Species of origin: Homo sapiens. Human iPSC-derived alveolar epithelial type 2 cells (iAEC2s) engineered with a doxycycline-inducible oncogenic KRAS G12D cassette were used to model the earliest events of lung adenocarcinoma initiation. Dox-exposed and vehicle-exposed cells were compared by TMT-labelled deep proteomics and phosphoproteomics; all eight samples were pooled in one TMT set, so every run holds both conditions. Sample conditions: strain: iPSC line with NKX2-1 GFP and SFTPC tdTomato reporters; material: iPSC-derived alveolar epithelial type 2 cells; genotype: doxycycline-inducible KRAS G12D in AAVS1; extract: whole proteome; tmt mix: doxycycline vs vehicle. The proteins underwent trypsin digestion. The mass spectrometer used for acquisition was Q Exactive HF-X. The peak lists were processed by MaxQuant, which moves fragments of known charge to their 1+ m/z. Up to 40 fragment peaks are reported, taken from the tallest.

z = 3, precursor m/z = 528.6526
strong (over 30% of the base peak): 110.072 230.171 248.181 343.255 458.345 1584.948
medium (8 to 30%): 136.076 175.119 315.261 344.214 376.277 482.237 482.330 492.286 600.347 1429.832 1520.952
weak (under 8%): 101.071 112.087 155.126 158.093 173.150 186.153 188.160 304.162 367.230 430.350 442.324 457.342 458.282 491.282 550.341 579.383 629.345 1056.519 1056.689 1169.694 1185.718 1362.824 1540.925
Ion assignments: 230.171 intact tag, 343.255 b1, 175.119 y1, 315.261 a1, 482.330 b2-NH3, 158.093 y1-NH3, 101.071 Imm-Q, 579.383 b3-NH3, 112.087 Imm-R-NH3
Plausible peptides:
- (+229.16)-IRPLETTQQIR - 0.60
- something else - 0.40
Precursor neutral mass: 1582.936 Da